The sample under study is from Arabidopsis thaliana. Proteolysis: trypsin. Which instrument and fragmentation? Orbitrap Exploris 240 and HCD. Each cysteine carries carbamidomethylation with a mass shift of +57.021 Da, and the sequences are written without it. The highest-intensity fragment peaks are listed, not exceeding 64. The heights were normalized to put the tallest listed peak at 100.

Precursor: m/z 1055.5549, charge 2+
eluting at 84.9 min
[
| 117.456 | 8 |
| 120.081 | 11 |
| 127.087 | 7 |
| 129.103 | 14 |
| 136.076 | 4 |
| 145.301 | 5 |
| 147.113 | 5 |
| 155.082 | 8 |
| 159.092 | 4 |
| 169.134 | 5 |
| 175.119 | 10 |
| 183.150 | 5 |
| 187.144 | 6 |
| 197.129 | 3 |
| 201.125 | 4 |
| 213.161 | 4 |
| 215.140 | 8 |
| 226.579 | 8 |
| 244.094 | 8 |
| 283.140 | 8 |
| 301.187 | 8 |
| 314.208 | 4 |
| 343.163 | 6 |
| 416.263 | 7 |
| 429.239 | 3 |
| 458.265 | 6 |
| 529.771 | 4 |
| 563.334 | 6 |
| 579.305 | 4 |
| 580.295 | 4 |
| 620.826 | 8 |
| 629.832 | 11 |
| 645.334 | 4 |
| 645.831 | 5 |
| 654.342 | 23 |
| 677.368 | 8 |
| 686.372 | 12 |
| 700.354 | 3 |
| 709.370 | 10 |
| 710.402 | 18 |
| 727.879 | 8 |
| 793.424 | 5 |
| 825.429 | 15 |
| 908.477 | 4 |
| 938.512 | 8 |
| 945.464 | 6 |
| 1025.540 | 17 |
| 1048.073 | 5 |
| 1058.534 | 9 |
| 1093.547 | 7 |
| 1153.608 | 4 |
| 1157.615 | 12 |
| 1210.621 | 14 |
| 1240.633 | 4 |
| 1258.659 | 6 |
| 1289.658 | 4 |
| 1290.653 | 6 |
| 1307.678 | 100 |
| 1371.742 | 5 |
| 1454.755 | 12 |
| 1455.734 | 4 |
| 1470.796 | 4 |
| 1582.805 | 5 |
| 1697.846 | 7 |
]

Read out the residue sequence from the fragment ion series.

Precursor m/z 1055.5549, charge 2+, neutral mass 2109.095 Da.

y ions: C-terminus first, starting mass water plus a proton (19.018):
y1 175.119: +156.101 = R
y 416.263: +241.144 = a gap consistent with L/I + Q
y 563.334: +147.071 = F
y 710.402: +147.068 = F
y 825.429: +115.027 = D
y 938.512: +113.083 = L/I
y 1025.540: +87.028 = S
y 1153.608: +128.068 = Q
y 1210.621: +57.013 = G
y 1307.678: +97.057 = P
y 1454.755: +147.077 = F
y 1582.805: +128.050 = Q
y 1697.846: +115.041 = D
From: last y ion; to: whole peptide (MH+); difference: 412.26 = a gap (residues unknown)

Beginning at a proton (1.007), read the b ions from the N-terminus:
b2 201.125: +200.118 = a gap consistent with L/I + S, or T + V
b3 314.208: +113.083 = L/I

Between the cleavages of b 314.208 and y 1697.846, by the precursor mass: 99.06 = V

So far the sequence reads (200.118 Da)LVDQFPGQSLDFF(241.144 Da)R, with masses in place of the unread parts. Leu and Ile weigh the same, so both are written L.

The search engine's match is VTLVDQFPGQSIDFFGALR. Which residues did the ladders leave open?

VT weighs 200.116, for the gap of 200.118.
GAL weighs 241.143, for the gap of 241.144.
Total: 2109.089 Da calculated, 2109.095 Da from the precursor.

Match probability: 99%
Annotated peaks:
| m/z | ion |
|---|---|
| 120.081 | Imm-F |
| 127.087 | int. PG-CO |
| 155.082 | int. PG |
| 175.119 | y1+ |
| 187.144 | int. TL-CO |
| 197.129 | int. TL-H2O |
| 201.125 | b2+ |
| 213.161 | int. LV |
| 215.140 | int. TL |
| 244.094 | int. DQ |
| 283.140 | int. PGQ |
| 314.208 | b3+ |
| 343.163 | int. VDQ |
| 416.263 | y4+ |
| 429.239 | int. TLVD |
| 563.334 | y5+ |
| 645.334 | y12-H2O++ |
| 645.831 | y12-NH3++ |
| 654.342 | y12++ |
| 710.402 | y6+ |
| 727.879 | y13++ |
| 825.429 | y7+ |
| 938.512 | y8+ |
| 1025.540 | y9+ |
| 1153.608 | y10+ |
| 1210.621 | y11+ |
| 1289.658 | y12-H2O+ |
| 1290.653 | y12-NH3+ |
| 1307.678 | y12+ |
| 1454.755 | y13+ |
| 1582.805 | y14+ |
| 1697.846 | y15+ |